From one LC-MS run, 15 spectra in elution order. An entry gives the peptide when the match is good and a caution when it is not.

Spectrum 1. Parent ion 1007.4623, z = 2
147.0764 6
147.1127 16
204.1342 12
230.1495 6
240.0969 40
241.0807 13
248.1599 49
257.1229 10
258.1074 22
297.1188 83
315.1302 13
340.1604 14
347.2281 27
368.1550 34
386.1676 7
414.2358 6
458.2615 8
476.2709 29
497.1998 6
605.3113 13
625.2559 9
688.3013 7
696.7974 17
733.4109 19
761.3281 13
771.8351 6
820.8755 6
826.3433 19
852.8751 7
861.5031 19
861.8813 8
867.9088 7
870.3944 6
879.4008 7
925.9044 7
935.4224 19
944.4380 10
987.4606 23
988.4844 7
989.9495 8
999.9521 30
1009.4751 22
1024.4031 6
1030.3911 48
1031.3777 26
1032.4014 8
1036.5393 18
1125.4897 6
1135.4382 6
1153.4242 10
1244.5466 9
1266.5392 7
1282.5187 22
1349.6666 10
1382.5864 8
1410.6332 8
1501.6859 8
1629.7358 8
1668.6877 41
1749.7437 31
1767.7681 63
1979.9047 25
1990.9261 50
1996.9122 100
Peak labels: none made
Interpretation: unassigned

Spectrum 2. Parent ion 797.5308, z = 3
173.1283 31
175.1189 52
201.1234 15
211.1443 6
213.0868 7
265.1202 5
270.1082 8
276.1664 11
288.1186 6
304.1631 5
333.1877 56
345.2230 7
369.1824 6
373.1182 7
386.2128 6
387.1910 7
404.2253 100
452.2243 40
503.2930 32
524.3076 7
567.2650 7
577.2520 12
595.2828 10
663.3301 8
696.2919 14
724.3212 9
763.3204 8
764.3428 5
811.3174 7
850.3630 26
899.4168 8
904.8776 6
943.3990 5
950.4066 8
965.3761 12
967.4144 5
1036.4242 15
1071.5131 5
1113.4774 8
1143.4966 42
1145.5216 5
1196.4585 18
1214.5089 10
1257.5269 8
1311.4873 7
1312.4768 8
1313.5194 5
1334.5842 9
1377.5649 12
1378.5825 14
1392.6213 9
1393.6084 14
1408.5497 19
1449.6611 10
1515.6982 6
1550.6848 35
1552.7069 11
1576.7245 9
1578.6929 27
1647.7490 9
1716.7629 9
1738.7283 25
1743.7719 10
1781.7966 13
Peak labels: none made
Interpretation: no peptide assigned

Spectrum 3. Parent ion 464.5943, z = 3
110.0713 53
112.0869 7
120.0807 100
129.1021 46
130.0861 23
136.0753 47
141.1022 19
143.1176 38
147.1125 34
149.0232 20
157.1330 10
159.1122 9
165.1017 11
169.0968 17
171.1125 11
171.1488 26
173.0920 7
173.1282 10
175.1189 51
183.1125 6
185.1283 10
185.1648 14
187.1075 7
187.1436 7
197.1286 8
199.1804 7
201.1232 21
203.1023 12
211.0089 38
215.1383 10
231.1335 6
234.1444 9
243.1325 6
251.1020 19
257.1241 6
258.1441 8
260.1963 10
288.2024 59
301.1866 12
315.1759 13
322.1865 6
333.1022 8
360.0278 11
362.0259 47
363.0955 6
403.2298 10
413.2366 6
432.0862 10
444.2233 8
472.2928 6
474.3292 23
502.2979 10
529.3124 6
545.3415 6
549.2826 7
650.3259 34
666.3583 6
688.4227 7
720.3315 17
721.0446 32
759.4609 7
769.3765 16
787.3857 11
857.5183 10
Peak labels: 175.1189 is y1 +R | 129.1021 is b2²⁺ +KK | 322.1865 is b6²⁺ | 857.5183 is b8 +TI | 112.0869 is R-NH3 immonium
Interpretation: KKSLEGTIQMTR
Estimated probability: 0.35

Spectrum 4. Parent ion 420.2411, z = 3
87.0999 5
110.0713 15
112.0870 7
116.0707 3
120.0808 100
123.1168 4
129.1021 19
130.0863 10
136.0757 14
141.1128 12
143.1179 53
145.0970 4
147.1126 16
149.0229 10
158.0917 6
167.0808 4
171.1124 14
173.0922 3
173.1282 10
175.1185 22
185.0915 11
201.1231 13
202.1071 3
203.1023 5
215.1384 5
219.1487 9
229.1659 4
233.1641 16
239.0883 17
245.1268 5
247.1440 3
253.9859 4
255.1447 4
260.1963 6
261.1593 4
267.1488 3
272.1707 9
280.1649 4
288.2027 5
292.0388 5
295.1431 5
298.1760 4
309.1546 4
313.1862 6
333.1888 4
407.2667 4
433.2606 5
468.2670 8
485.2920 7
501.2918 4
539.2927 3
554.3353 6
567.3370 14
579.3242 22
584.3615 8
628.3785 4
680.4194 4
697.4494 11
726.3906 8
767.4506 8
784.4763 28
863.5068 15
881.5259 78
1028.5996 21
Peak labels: none made
Interpretation: unknown

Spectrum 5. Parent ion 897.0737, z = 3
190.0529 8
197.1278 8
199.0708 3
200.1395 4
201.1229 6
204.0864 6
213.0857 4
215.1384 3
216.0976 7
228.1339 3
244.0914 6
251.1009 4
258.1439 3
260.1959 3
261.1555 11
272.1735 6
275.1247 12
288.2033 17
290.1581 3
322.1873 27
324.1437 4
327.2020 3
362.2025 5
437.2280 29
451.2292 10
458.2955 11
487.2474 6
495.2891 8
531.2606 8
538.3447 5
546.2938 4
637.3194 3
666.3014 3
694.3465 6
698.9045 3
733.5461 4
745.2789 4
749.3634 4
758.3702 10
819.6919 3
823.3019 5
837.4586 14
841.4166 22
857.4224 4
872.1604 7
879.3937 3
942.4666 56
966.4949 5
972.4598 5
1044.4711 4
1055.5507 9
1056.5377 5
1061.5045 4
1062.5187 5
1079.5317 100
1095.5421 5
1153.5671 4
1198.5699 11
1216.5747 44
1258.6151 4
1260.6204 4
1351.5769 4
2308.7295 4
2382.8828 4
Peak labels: none made
Interpretation: no confident match

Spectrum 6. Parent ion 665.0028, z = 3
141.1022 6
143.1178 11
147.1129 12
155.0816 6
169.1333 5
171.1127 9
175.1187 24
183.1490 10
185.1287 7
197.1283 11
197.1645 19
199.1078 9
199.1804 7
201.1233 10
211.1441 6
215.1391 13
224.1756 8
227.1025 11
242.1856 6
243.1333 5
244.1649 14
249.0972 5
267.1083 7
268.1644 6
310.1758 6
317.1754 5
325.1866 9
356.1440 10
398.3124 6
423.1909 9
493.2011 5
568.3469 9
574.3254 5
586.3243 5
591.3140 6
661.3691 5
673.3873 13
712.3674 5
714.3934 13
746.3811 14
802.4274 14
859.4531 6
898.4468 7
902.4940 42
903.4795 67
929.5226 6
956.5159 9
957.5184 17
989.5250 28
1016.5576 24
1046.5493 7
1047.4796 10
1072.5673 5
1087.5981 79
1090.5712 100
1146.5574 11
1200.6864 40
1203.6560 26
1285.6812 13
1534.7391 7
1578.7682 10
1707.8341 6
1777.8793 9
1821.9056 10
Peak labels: none made
Interpretation: unknown

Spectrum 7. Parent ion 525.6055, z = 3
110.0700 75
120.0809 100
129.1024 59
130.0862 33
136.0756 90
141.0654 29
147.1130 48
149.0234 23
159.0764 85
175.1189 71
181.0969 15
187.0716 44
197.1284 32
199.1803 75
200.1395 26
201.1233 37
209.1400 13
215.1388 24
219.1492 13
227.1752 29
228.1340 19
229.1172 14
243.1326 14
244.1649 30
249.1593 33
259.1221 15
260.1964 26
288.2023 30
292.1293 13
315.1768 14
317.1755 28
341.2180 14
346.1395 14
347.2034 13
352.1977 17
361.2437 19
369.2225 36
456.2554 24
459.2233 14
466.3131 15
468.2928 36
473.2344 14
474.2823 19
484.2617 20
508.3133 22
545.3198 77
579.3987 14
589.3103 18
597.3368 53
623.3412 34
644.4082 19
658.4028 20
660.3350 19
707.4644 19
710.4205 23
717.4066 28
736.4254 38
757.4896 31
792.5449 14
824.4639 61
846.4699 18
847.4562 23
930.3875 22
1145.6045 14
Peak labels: none made
Interpretation: unassigned

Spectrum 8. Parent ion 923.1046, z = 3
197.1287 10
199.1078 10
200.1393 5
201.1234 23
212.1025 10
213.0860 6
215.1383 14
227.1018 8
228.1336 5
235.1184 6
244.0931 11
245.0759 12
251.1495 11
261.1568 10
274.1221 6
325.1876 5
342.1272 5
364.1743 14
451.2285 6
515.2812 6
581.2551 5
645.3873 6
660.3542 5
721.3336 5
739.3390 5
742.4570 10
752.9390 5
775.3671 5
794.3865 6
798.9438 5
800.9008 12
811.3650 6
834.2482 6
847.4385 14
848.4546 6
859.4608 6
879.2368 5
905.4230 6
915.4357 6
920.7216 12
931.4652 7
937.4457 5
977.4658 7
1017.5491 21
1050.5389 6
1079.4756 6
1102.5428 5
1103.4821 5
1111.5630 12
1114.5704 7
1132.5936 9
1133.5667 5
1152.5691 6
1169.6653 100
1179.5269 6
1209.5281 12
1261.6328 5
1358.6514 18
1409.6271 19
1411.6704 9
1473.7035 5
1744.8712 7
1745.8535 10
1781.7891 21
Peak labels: none made
Interpretation: unassigned

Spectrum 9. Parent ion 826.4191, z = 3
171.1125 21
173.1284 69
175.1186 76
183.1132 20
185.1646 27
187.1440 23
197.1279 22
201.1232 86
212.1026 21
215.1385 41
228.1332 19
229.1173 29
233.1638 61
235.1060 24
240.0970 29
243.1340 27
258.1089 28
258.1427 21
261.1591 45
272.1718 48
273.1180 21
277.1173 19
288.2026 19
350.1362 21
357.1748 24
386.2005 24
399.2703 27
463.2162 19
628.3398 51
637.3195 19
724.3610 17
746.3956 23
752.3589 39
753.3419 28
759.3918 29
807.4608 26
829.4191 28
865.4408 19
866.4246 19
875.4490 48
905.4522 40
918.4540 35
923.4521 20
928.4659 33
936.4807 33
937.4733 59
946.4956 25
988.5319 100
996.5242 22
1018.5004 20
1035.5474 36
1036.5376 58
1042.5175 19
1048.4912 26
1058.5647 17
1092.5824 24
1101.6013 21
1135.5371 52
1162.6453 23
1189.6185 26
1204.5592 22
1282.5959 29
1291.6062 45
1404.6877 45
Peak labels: none made
Interpretation: unassigned

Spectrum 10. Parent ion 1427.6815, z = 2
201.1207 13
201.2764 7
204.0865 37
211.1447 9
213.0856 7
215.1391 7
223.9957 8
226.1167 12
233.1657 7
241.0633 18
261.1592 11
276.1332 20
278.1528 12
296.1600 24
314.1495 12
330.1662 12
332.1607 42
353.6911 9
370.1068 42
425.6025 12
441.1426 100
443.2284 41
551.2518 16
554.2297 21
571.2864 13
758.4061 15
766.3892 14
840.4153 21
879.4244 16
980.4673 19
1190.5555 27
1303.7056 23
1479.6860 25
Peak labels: none made
Interpretation: none found

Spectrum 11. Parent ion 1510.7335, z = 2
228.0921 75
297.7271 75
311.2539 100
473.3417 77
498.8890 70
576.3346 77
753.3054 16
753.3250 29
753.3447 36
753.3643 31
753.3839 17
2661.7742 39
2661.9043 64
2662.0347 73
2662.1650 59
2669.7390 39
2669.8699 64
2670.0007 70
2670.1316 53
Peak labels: none made
Interpretation: unknown

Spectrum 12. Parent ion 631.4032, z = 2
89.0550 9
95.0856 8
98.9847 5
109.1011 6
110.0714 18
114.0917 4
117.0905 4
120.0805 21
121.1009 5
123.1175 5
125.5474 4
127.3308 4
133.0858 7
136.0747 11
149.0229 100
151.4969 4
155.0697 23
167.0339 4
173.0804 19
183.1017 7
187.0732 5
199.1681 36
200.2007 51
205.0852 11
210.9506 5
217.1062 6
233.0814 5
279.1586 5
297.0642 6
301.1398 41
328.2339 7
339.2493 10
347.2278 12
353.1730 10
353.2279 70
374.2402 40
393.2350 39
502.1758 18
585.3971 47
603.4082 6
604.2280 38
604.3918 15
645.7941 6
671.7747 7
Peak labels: 347.2278 is y3 +ISK | 120.0805 is F immonium
Interpretation: IGIKRTFVISK
Estimated probability: 0.30

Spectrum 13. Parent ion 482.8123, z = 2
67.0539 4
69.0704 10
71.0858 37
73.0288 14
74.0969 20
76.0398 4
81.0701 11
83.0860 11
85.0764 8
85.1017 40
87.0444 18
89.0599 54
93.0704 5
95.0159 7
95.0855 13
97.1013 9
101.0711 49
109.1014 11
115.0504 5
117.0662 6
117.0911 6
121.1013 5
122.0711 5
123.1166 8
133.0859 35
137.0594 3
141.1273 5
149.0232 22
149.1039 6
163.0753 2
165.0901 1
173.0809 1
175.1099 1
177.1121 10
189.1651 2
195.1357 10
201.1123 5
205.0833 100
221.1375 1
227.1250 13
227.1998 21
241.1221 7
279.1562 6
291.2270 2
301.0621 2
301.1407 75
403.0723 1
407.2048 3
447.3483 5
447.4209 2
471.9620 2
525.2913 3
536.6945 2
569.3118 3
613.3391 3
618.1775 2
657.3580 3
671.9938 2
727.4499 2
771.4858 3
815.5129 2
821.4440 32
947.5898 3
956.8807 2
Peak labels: none made
Interpretation: no peptide assigned

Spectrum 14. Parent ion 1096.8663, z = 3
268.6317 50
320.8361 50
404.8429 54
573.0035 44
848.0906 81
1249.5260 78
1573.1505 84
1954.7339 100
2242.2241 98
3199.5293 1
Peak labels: none made
Interpretation: unidentified

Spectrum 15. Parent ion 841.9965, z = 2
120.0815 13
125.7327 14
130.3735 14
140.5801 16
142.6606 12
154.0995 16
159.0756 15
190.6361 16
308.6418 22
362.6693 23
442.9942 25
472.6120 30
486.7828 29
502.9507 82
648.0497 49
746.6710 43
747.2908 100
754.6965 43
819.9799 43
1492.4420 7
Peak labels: none made
Interpretation: unidentified

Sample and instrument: Material from Schistosoma mansoni was analysed. Sample details: material: male posterior third (back end); time: adult, 45 days after mouse infection; sex: male. Proteins were subjected to digestion with trypsin.